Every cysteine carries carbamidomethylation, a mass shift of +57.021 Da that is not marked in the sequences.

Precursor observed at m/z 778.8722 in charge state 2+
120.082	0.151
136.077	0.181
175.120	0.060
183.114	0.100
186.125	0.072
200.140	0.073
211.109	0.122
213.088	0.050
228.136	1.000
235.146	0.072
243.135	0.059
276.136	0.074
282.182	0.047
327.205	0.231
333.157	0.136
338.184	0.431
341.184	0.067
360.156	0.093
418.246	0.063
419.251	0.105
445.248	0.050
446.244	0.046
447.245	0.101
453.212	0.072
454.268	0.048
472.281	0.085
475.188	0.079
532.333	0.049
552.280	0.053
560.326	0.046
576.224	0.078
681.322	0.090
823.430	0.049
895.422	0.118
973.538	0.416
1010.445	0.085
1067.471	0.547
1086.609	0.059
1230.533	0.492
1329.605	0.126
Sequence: LNVYGDDVEVDYR (firm)
Formula: C68H101N17O25 | Precursor error: +9.2 ppm | Intensity explained: 63% | Cleavages seen: 10 of 12 | Protein match: GPI-anchor transamidase (PIGK, Q92643) | Location: 110-122 | Protein's organism: Homo sapiens | Precursor neutral mass: 1555.730 Da | Order taken from the database: L1-N2, D7-V8
Peaks accounted for:
136.08  imm Y
175.12  y1
200.14  a2
211.11  b2-NH3
228.14  b2
327.21  b3
338.18  y2
453.21  y3
552.28  y4
681.32  y5
895.42  y7
1010.45  y8
1067.47  y9
1230.53  y10
1329.61  y11

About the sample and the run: The biological material was derived from Homo sapiens. Experimental condition: method: Q Exactive, LC-MS/MS. Precursor fragmentation: HCD.